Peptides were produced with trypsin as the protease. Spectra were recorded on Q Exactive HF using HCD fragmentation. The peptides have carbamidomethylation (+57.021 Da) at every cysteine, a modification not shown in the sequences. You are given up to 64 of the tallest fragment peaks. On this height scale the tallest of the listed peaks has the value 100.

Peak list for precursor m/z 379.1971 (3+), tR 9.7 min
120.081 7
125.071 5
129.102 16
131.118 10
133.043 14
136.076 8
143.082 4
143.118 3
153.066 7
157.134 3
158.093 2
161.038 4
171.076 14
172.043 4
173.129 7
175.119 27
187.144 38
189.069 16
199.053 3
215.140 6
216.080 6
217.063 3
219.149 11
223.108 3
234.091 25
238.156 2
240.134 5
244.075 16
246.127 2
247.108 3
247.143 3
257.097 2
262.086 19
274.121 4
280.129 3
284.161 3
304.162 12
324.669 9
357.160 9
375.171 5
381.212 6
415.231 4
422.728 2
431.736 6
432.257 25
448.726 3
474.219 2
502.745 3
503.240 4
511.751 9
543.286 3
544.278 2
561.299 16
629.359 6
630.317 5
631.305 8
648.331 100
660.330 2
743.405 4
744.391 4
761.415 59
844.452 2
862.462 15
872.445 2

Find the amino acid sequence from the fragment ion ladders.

The neutral mass is 1134.569 Da for the 3+ precursor at m/z 379.1971.

y series, C-terminal end first, starting from the mass of water plus a proton (19.018):
y1 175.119: +156.101 = R
y2 304.162: +129.043 = E
y3 432.257: +128.095 = K
y4 561.299: +129.042 = E
y5 648.331: +87.032 = S
y6 761.415: +113.084 = L/I
y7 862.462: +101.047 = T
How far from the last y ion to MH+? 273.11 = a gap that fits C(+57.02) + L/I, or S + W (order open)

b ions in order from the N-terminus, measured from a proton (1.007):
b2 274.121: +273.114 = a gap that fits C(+57.02) + L/I, or S + W (order open)
b3 375.171: +101.050 = T

Partial sequence: <gap 273.114>TLSEKER. Read L as L or I.

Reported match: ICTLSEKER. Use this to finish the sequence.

- IC[+57.0215]: calculated 273.115, observed 273.114
Calculated mass 1134.570 Da; observed 1134.569 Da.

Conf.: almost certain, 99%
Peak assignments:
  133.043 immonium C(cam)
  158.093 y1-NH3+
  175.119 y1+
  187.144 internal TL-CO
  215.140 internal TL
  234.091 internal CT-CO
  244.075 internal CT-H2O
  246.127 a2+
  262.086 internal CT
  274.121 b2+
  304.162 y2+
  324.669 y5++
  357.160 b3-H2O+
  375.171 b3+
  381.212 y6++
  415.231 y3-NH3+
  422.728 y7-H2O++
  431.736 y7++
  432.257 y3+
  474.219 internal SEKE
  502.745 y8-H2O++
  503.240 y8-NH3++
  511.751 y8++
  543.286 y4-H2O+
  544.278 y4-NH3+
  561.299 y4+
  630.317 y5-H2O+
  631.305 y5-NH3+
  648.331 y5+
  743.405 y6-H2O+
  744.391 y6-NH3+
  761.415 y6+
  844.452 y7-H2O+
  862.462 y7+